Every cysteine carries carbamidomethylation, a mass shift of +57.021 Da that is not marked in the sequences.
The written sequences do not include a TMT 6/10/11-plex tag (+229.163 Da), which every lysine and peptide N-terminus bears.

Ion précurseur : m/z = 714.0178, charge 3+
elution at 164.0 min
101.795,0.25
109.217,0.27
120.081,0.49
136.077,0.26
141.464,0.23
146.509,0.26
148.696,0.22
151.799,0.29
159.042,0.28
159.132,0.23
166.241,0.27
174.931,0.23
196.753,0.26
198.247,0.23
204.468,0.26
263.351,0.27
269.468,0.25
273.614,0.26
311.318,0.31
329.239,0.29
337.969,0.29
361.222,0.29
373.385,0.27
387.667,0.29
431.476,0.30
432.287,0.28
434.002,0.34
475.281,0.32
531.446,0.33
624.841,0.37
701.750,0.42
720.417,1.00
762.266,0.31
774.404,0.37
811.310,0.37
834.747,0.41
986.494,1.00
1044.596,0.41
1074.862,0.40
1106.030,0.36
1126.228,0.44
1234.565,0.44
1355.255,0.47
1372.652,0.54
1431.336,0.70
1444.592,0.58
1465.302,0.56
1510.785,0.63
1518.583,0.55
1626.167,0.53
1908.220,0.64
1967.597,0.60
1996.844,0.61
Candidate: VLYDFDGDPDNGELSVR
ID confidence: fairly confident, 90%
PTMs: only the fixed ones; Monoisotopic mass: 2139.0323 Da; Mass error: -0.3 ppm; Intensity explained: 18%; Protein: SH3 domain-containing protein (MGAL_10B041234, A0A8B6BQW6); Protein's organism: Mytilus galloprovincialis; Neutral mass: 2139.032 Da
Explained peaks: F immonium at 120.08 | Y immonium at 136.08 | b1 at 329.24 | y3 at 361.22 | b4 at 720.42 | y7 at 774.40 | y9 at 986.49

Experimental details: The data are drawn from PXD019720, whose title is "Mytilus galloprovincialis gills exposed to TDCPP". The sample analysed here came from Mytilus galloprovincialis. Sample details: run type: fraction series; material: gills; mixed conditions: control, solvent control (acetone) and TDCPP 10 µg/L at 7 and 28 days; extract: high pH reversed-phase peptide fraction; fraction: fraction 2. Proteolysis: trypsin. Spectrometer: LTQ Orbitrap Elite.